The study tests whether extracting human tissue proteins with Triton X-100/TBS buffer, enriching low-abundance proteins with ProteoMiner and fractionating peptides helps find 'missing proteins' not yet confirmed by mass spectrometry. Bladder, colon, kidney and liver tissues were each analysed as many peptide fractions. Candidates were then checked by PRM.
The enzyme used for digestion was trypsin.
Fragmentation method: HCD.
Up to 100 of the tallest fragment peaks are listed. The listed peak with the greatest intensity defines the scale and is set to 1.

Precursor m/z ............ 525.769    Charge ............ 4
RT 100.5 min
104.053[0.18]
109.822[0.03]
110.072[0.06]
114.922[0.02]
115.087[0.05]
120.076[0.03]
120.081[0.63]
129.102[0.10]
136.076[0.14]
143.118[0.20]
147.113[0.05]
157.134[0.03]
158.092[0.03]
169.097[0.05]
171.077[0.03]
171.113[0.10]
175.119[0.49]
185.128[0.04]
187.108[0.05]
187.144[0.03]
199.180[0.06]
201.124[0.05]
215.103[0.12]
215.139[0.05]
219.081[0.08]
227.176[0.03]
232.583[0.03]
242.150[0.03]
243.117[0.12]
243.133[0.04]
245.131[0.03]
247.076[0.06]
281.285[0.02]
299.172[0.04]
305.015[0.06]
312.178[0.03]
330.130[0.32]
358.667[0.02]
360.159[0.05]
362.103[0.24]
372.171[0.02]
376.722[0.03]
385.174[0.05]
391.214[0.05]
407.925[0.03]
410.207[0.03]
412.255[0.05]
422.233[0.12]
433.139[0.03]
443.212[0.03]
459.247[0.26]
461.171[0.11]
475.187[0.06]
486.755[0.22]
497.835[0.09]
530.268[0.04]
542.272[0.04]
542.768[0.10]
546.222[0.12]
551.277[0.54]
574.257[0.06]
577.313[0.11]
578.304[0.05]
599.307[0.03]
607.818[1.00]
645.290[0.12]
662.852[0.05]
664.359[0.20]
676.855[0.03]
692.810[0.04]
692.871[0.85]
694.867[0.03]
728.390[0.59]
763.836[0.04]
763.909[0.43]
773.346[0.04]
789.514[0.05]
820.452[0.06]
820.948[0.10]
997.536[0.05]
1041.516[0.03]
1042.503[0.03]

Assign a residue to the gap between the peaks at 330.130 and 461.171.
Between the peaks lies a gap of 131.041, matching methionine (M), for which the residue mass is 131.040.

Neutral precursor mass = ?
2099.047 Da, which is the difference m/z − 1.00728 multiplied by 4.

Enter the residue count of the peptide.
18 residues long.

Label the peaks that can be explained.
y1 +R = 175.119; y2 +H = 312.178; y3 +F = 459.247; y6^2+ +LRD = 422.233; y7^2+ +E = 486.755; y8^2+ +E = 551.277; y9^2+ +L = 607.818; y10^2+ +L = 664.359; y11^2+ +G = 692.871; y12^2+ +A = 728.390; y14^2+ +LA = 820.452; b2 +VD = 215.103; b3 +D = 330.130; b4 +M = 461.171; b5 +L = 574.257; b6 +A = 645.290; b8 +AG = 773.346; y1-NH3 = 158.092; y8-H2O^2+ = 542.272; y8-NH3^2+ = 542.768; y9-NH3^2+ = 599.307; a2 = 187.108; GL-CO internal = 143.118; LA-CO internal = 157.134; GL internal = 171.113; LA internal = 185.128; LL-CO internal = 199.180; LE-CO internal = 215.139; DM-CO internal = 219.081; LL internal = 227.176; AGL internal = 242.150; LE internal = 243.133; ML internal = 245.131; DM internal = 247.076; DML internal = 360.159; DDM internal = 362.103; DDML internal = 475.187; imm. M = 104.053; imm. H = 110.072; imm. F = 120.081; y14^2+ 13C = 820.948

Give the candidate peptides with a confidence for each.
VDDMLAAGLLEELRDFHR
Conf.: near certain
Other contenders: none

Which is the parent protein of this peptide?
tRNA dimethylallyltransferase (TRIT1, Q9H3H1), residues 244 to 261.

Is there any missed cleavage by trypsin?
Count: 1. Location: after R14.

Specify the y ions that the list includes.
y1, y2, y3, y6, y7, y8, y9, y10, y11, y12 and y14.